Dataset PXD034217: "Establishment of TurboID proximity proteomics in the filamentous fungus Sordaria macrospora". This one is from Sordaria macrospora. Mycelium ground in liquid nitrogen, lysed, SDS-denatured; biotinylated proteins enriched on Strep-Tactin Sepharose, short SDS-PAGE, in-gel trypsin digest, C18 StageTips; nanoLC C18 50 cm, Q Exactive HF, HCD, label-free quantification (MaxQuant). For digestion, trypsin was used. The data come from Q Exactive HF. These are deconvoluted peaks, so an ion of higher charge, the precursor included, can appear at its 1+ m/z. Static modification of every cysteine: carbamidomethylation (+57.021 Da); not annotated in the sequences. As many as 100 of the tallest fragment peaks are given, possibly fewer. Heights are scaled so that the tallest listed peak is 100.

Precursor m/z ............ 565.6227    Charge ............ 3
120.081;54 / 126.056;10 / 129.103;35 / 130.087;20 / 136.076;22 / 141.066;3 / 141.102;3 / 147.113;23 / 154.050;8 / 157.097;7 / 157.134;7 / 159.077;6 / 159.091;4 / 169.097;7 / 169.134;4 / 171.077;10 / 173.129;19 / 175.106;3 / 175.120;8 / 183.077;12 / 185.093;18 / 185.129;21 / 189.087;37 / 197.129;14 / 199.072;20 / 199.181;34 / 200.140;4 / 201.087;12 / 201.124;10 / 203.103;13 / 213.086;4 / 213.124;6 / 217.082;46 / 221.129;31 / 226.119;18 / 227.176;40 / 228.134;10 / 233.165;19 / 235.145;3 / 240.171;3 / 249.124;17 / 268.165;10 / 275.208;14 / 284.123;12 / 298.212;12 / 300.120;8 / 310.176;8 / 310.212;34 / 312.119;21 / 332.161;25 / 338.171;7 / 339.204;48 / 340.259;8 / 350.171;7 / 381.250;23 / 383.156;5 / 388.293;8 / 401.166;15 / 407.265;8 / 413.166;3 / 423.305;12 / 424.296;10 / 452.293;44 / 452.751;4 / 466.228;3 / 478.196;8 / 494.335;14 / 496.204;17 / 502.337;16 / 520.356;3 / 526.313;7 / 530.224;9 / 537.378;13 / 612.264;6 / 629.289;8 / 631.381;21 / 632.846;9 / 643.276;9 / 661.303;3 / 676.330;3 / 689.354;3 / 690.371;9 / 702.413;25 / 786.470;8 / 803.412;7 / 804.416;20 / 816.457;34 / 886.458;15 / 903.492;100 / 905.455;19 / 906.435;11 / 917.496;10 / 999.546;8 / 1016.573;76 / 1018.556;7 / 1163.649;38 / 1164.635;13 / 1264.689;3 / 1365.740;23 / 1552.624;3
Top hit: (+42.01)-ASETTFLSNAENLKK, 0.99
Modifications: acetylation on the N-terminus | Theoretical neutral mass: 1693.8523 Da | Backbone bonds with an ion: 13 of 14 | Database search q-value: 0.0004 | Source protein: Glutamine synthetase (SMACR_06609, A0A8S8ZPY6) | Position in protein: 2-16 | Protein's organism: Sordaria macrospora
Ions assigned:
Imm-F: 120.081
y1-H2O: 129.103
y1-NH3: 130.087
y1: 147.113
b2-H2O: 183.077
b2: 201.087
y2: 275.208
b3-H2O: 312.119
internal-TTF-H2O: 332.161
internal-TTF: 350.171
y3: 388.293
b4-H2O: 413.166
y4: 502.337
y5: 631.381
y11++: 632.846
y6: 702.413
y7: 816.457
y8-NH3: 886.458
y8: 903.492
y9-NH3: 999.546
y9: 1016.573
y10: 1163.649
y11: 1264.689
y12: 1365.740